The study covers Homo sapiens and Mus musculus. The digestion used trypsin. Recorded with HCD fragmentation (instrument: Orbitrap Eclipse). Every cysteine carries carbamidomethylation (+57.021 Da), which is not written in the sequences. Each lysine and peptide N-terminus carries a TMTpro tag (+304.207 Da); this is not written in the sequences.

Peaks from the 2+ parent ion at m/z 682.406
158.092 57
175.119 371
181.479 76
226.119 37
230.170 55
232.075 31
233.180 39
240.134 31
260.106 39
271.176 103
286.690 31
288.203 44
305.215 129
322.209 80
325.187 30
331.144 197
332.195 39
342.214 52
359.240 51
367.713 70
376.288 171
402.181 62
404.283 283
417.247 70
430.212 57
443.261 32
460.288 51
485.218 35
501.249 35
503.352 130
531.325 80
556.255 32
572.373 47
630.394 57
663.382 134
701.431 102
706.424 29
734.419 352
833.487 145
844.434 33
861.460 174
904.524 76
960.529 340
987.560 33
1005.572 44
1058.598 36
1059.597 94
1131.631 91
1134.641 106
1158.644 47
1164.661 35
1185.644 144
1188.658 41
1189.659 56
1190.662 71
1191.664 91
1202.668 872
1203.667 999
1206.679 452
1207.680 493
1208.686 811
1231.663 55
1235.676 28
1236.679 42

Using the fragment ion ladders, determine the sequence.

Charge 2+ and m/z 682.406 put the neutral mass of the precursor at 1362.797 Da.

Take water plus a proton (19.018) as the start and read the y series from the C-terminus:
y1 175.119: +156.101 = R
y2 288.203: +113.084 = L/I
y3 359.240: +71.037 = A
y4 460.288: +101.048 = T
y5 531.325: +71.037 = A
y6 630.394: +99.069 = V
y7 701.431: +71.037 = A
y8 861.460: +160.029 = C(+57.02)
y9 960.529: +99.069 = V
MH+ exceeds the last y ion by 403.28, corresponding to V with the terminal +304.21

b series, N-terminal end first, starting from the mass of a proton (1.007):
b1 404.283: +403.276 = V with the terminal +304.21
b2 503.352: +99.069 = V
b3 663.382: +160.030 = C(+57.02)
b4 734.419: +71.037 = A
b5 833.487: +99.068 = V
b6 904.524: +71.037 = A
b7 1005.572: +101.048 = T
(MH+ - H2O) less the final b ion: 340.22 = an unassigned stretch

Record: peptide VVCAVATALR, matched; mass 1362.798 Da, calculated. Note that the steps do not separate L from I.

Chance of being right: 99%
Peak assignments:
- y1-NH3, 158.092
- y1, 175.119
- y2-NH3, 271.176
- y2, 288.203
- cleaved tag, 305.215
- int VCA, 331.144
- y3-NH3, 342.214
- y3, 359.240
- a1, 376.288
- int CAVA, 402.181
- b1, 404.283
- int VCAV, 430.212
- y4-NH3, 443.261
- y4, 460.288
- b2, 503.352
- y5, 531.325
- y6, 630.394
- b3, 663.382
- y7, 701.431
- a4, 706.424
- b4, 734.419
- b5, 833.487
- y8-NH3, 844.434
- y8, 861.460
- b6, 904.524
- y9, 960.529
- b7-H2O, 987.560
- b7, 1005.572
- b8-H2O, 1058.598